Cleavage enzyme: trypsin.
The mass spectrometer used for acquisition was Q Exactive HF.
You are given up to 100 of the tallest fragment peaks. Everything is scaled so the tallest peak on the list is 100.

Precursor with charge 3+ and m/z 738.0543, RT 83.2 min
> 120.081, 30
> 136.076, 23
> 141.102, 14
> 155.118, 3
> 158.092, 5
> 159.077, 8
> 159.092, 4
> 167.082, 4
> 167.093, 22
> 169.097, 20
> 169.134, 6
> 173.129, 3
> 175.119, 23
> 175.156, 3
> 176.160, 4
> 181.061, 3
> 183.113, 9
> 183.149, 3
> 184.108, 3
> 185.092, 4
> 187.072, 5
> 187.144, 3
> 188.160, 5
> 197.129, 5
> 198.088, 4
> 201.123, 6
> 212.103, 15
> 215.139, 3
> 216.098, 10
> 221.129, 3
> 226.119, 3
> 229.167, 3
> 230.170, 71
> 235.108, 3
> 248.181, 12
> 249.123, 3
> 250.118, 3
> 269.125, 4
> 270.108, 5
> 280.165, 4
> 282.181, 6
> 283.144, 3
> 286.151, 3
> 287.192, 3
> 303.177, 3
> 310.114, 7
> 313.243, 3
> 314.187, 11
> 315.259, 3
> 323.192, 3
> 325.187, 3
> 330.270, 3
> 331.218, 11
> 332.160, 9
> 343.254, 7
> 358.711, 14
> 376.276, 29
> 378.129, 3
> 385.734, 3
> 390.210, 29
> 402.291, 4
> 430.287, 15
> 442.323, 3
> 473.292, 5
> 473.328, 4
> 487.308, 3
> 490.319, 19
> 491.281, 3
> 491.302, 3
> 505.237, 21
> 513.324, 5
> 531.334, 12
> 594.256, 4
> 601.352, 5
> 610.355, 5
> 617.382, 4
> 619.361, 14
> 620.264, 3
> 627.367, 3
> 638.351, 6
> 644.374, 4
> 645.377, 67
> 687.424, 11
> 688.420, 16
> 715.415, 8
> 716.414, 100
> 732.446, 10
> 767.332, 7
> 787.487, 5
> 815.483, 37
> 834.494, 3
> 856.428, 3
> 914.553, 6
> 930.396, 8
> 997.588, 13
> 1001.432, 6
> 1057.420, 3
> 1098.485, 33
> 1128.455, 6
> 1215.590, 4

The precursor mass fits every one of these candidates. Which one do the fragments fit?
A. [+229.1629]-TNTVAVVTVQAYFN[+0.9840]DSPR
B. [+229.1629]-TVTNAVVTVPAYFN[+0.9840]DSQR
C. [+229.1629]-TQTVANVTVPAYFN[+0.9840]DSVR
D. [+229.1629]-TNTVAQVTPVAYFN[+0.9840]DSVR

B
Ion types: b and y; matched: 7 for A, 16 for B, 2 for C and 4 for D.

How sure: firm
Labelled peaks: 120.081 (imm. F) | 136.076 (imm. Y) | 141.102 (internal PA-CO) | 158.092 (y_1-NH3) | 169.097 (internal PA) | 169.134 (internal VP-CO) | 173.129 (internal VT-CO) | 175.119 (y_1) | 183.113 (internal VT-H2O) | 197.129 (internal VP) | 198.088 (internal TN-H2O) | 201.123 (internal VT) | 216.098 (internal TN) | 230.170 (tag ion) | 235.108 (internal AY) | 286.151 (y_2-NH3) | 303.177 (y_2) | 331.218 (b_1) | 332.160 (internal PAY) | 378.129 (internal FN[+0.9840]D) | 390.210 (y_3) | 402.291 (a_2) | 430.287 (b_2) | 505.237 (y_4) | 513.324 (b_3-H2O) | 531.334 (b_3) | 594.256 (internal PAYFN[+0.9840]) | 617.382 (a_4) | 620.264 (y_5) | 627.367 (b_4-H2O) | 645.377 (b_4) | 688.420 (a_5) | 716.414 (b_5) | 767.332 (y_6) | 787.487 (a_6) | 815.483 (b_6) | 914.553 (b_7) | 930.396 (y_7) | 997.588 (b_8-H2O) | 1001.432 (y_8) | 1098.485 (y_9)